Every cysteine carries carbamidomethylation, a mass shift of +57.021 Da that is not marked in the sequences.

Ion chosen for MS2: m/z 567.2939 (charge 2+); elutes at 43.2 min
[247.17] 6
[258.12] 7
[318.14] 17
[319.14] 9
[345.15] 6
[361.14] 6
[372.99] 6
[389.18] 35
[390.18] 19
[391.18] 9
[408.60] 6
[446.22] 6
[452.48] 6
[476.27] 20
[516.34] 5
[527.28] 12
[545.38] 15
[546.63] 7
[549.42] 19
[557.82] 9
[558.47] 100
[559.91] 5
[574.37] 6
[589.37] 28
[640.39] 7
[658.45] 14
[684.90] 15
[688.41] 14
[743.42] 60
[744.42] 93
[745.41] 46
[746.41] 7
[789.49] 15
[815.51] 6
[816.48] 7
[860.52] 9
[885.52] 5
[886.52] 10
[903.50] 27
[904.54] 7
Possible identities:
  N(+0.98)GTATVLSVDR [0.98]
Formula: C46H80N14O19
Matched intensity: 41%
Species: Homo sapiens
Precursor neutral mass: 1132.573 Da
Order not shown by the fragments: N1-T3, V9-R11
Peak identities:
mz,ion
345.15,b4
389.18,y3
446.22,b5
476.27,y4
527.28,b6-18
545.38,b6
558.47,prec-18(2+)
589.37,y5
640.39,b7-18
658.45,b7
688.41,y6
789.49,y7
816.48,a9
860.52,y8

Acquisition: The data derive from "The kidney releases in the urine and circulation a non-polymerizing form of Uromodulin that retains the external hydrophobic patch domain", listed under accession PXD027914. The material is from Homo sapiens. The sample: method: Orbitrap Fusion Lumos, trypsin digest, CID. Digestion enzyme: trypsin. Dissociation method: CID. Low-resolution MS/MS; allow 0.5 m/z on fragment masses.